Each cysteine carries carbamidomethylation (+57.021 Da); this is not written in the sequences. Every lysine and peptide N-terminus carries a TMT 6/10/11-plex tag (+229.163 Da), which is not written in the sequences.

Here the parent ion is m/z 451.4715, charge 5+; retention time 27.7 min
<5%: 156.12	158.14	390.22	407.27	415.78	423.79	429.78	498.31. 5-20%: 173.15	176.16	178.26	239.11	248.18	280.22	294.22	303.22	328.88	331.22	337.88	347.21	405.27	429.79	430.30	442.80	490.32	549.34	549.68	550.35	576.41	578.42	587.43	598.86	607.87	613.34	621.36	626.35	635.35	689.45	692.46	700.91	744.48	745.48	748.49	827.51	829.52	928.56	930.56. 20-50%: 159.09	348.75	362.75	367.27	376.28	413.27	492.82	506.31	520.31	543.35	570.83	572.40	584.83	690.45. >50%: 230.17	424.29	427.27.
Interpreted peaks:
imm. W	159.09
whole tag	230.17
TH internal	239.11
b1^2	294.22
y4^3	328.88
b4^3	347.21
b2^2	362.75
y2^2	367.27
y1	376.28
b5^3	390.22
y3-NH3^2	415.78
y3^2	424.29
b3^2	427.27
y4^2	492.82
b4^2	520.31
y5^2	543.35
b5^2	584.83
b1	587.43
y6-H2O^2	598.86
y6^2	607.87
b6-H2O^2	626.35
b6^2	635.35
y7^2	700.91
Suggested sequence: KHEWETHNKK
Estimated probability: 0.99
PTMs: only the fixed ones
Molecular formula: C91[13C]16H169N23[15N]4O25
Error: +0.4 ppm
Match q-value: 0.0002

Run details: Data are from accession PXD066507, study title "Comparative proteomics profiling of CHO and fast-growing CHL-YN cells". Taxonomy: Cricetulus griseus. The study compares the proteomes of antibody-producing Chinese hamster lung (CHL-YN) cells, antibody-producing CHO-K1 cells and Chinese hamster lung tissue. The aim is to find which features of the fast-growing CHL-YN host come from the tissue and which are unique to the cell line. Biological triplicates of each group were TMT10plex-labelled, pooled and fractionated into 24 fractions, so each run holds all groups. Experimental condition: tmt channels: CHO-K1-IgG cells, CHL-YN-IgG cells, lung tissue (triplicates); fraction: 12. enzyme=trypsin. Instrument and fragmentation method: Orbitrap Fusion Lumos, HCD.